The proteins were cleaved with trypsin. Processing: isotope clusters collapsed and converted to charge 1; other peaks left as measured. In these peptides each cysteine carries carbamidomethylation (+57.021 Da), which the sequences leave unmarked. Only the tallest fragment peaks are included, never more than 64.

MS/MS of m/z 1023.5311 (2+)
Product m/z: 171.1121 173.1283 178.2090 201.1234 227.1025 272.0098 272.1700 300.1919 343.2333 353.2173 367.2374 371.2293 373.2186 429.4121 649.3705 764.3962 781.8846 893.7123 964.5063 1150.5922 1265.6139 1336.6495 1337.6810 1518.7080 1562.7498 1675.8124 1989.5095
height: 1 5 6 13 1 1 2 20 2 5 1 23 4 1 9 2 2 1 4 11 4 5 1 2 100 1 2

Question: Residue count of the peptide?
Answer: It has 18 residues.

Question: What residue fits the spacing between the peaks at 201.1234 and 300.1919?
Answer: It works out to 99.0685, which fits valine (V) (residue mass 99.0684).

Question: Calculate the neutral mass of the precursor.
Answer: Subtract 1.00728 from the m/z and multiply the result by 2: 2045.048 Da.

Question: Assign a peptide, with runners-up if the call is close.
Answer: SIVAIPEADWSLDYITPR
Reliability: confident, 99%

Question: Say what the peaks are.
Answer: y13 1562.7498; b4 371.2293; b3 300.1919; b2 201.1234; y9 1150.5922; y5 649.3705; a2 173.1283; b4-H2O 353.2173; y11 1336.6495; y10 1265.6139; y3 373.2186; y8 964.5063; a4 343.2333; y13++ 781.8846; y6 764.3962; y2 272.1700; y14 1675.8124; internal-PE 227.1025; internal-VA 171.1121